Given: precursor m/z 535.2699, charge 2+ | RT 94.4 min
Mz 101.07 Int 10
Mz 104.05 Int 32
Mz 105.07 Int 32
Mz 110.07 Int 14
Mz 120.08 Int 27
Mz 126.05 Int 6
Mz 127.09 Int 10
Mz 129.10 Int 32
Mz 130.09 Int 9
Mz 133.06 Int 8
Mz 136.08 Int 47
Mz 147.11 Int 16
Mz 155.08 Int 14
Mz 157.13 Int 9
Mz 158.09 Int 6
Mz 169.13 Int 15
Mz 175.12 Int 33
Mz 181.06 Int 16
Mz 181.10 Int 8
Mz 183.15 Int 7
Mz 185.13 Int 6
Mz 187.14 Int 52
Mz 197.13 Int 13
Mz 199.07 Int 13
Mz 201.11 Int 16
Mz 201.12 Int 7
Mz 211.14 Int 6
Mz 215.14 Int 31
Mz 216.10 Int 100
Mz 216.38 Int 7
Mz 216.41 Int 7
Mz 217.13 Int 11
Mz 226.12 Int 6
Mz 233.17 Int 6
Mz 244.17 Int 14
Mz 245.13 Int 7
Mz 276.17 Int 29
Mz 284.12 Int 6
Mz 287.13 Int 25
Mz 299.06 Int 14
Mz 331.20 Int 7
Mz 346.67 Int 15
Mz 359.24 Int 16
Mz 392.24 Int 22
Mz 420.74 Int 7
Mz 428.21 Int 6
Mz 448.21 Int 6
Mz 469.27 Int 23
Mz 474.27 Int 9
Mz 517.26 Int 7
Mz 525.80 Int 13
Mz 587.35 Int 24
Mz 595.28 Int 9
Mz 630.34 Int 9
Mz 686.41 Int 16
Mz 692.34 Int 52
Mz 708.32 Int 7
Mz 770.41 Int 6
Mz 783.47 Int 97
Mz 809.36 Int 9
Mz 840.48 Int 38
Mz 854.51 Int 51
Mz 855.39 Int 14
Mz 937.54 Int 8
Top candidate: TLYPFSGER (prob. 0.99)
Modified residues: none
Precursor mass error: +1.2 ppm
Explained intensity: 34%
Neutral mass: 1068.525 Da
Order not fixed by the main ion series: T1-L2, P4-F5, S6-E8
Ions assigned:
- y1 +R, 175.12
- y4 +SGE, 448.21
- y6 +PF, 692.34
- y6++, 346.67
- y7++ +Y, 428.21
- b2 +TL, 215.14
- y1-NH3, 158.09
- y2-NH3, 287.13
- y4-NH3++, 216.10
- b2-H2O, 197.13
- a2, 187.14
- F immonium, 120.08
- Y immonium, 136.08
Probable second peptide in the scan: MPPLIADSPK (2+), giving y1 147.11, y2 244.17, y3 331.20, y5 517.26, y6 630.34, y8 840.48, y9 937.54

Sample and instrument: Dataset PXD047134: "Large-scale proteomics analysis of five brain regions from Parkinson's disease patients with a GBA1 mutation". Taxonomy: Homo sapiens. Sample details: material: brain tissue; clinical group: control. The enzyme used for digestion was trypsin. Instrument: Q Exactive HF; fragmentation: HCD.